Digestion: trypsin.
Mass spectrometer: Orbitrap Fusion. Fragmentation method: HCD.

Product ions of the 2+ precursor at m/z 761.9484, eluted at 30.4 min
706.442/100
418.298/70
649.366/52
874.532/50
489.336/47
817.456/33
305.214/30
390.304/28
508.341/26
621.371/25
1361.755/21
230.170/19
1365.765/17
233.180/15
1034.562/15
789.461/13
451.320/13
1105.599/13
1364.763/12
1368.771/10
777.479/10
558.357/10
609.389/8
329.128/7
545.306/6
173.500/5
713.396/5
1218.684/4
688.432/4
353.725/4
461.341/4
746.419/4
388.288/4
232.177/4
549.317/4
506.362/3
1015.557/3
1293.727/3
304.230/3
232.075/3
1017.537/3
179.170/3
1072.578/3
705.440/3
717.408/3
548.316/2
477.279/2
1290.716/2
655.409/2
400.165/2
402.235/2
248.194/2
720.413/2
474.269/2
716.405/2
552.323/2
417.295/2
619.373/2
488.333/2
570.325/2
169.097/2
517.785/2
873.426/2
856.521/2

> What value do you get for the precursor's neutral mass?
Using (m/z − 1.00728) × 2, the mass is 1521.882 Da.

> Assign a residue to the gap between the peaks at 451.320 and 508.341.
The peaks are 57.021 apart, matching glycine (G) with residue mass 57.021.

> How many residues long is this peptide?
9 residues in total.

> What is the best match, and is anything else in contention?
[+304.2071]-LAC[+57.0215]PAPTGK[+304.2071]
Confidence in the match: 0.99

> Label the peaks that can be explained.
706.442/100 y4
418.298/70 b1
649.366/52 b3
874.532/50 y6
489.336/47 b2
817.456/33 b5
305.214/30 tag ion
390.304/28 a1
508.341/26 y2
621.371/25 a3
1361.755/21 ?
230.170/19 ?
1365.765/17 ?
233.180/15 ?
1034.562/15 y7
789.461/13 a5
451.320/13 y1
1105.599/13 y8
1364.763/12 ?
1368.771/10 ?
777.479/10 y5
558.357/10 ?
609.389/8 y3
329.128/7 int(AC[+57.0215]P)
545.306/6 ?
173.500/5 ?
713.396/5 ?
1218.684/4 ?
688.432/4 y4-H2O
353.725/4 y4 2+
461.341/4 a2
746.419/4 b4
388.288/4 ?
232.177/4 ?
549.317/4 ?
506.362/3 ?
1015.557/3 b7
1293.727/3 ?
304.230/3 ?
232.075/3 int(AC[+57.0215])
1017.537/3 y7-NH3
179.170/3 ?
1072.578/3 b8
705.440/3 ?
717.408/3 ?
548.316/2 ?
477.279/2 ?
1290.716/2 ?
655.409/2 ?
400.165/2 int(AC[+57.0215]PA)
402.235/2 ?
248.194/2 ?
720.413/2 ?
474.269/2 ?
716.405/2 ?
552.323/2 ?
417.295/2 ?
619.373/2 ?
488.333/2 ?
570.325/2 ?
169.097/2 int(PA)
517.785/2 y7 2+
873.426/2 ?
856.521/2 y6-H2O

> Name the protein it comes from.
Proline-rich transmembrane protein 3 (Prrt3, D3ZWQ0), residues 713 to 721.

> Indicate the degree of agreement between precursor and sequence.
The mass error is -0.8 ppm, as the calculated m/z is 761.9490.

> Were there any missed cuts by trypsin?
None.

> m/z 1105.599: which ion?
m/z: 1105.599 | Ion: y8 | Description: the last 8 residues (ACPAPTGK), charge 1+